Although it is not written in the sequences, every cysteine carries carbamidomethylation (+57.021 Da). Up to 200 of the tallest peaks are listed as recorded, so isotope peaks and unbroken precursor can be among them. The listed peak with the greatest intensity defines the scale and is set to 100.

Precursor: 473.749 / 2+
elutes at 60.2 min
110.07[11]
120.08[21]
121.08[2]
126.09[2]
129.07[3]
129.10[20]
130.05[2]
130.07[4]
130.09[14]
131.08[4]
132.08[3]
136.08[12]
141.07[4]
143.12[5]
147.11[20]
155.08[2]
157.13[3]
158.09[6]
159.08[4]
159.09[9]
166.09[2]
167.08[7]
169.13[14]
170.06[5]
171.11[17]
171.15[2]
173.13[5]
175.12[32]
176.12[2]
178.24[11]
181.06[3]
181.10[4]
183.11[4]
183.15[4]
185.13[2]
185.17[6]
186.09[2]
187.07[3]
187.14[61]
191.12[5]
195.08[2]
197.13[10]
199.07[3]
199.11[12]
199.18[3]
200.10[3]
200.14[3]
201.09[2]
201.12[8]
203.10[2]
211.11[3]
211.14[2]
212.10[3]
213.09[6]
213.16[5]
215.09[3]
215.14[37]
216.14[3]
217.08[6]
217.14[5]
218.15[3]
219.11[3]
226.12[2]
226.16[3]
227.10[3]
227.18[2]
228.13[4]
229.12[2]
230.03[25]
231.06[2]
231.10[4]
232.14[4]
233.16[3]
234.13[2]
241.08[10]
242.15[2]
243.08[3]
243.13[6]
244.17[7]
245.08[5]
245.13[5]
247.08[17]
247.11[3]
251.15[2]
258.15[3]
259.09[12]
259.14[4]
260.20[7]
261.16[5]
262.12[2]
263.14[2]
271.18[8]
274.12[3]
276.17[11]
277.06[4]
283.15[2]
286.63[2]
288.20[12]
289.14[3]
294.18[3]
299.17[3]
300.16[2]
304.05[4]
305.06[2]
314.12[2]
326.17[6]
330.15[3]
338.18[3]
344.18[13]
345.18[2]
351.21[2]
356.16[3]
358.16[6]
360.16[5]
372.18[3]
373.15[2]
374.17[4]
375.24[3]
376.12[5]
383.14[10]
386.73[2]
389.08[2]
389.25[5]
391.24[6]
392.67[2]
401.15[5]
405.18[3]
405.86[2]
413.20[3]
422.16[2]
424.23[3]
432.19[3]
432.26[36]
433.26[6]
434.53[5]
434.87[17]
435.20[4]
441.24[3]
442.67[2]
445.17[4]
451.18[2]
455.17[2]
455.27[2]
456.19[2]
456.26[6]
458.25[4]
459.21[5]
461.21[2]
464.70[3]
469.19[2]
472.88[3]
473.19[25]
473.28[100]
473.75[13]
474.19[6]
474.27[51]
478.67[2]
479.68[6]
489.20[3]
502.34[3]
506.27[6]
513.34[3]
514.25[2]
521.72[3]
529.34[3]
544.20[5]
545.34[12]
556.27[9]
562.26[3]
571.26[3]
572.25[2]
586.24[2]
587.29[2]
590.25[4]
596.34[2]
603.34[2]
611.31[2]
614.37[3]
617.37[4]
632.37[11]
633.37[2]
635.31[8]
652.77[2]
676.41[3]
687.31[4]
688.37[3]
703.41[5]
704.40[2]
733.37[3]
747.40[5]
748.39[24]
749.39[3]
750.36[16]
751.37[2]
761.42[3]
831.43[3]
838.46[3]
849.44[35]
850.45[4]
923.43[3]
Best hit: PTIEDMIK
Estimated confidence: 0.99
Calculated monoisotopic mass: 945.4841 Da | Matched intensity: 15% | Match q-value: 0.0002 | Residues whose order the peaks leave open: none
Assignments: 129.10 = y1-H2O, 130.09 = y1-NH3, 147.11 = y1, 171.11 = a2, 181.10 = b2-H2O, 199.11 = b2, 260.20 = y2, 294.18 = b3-H2O, 391.24 = y3, 441.24 = b4, 506.27 = y4, 556.27 = b5, 635.31 = y5, 687.31 = b6, 748.39 = y6, 749.39 = y6 13C, 831.43 = y7-H2O, 849.44 = y7

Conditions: The biological source of the sample is Moorella thermoacetica ATCC 39073. Sample details: strain: ATCC 39073. Digestion was done with trypsin. Data were collected with HCD fragmentation on Orbitrap Fusion Lumos.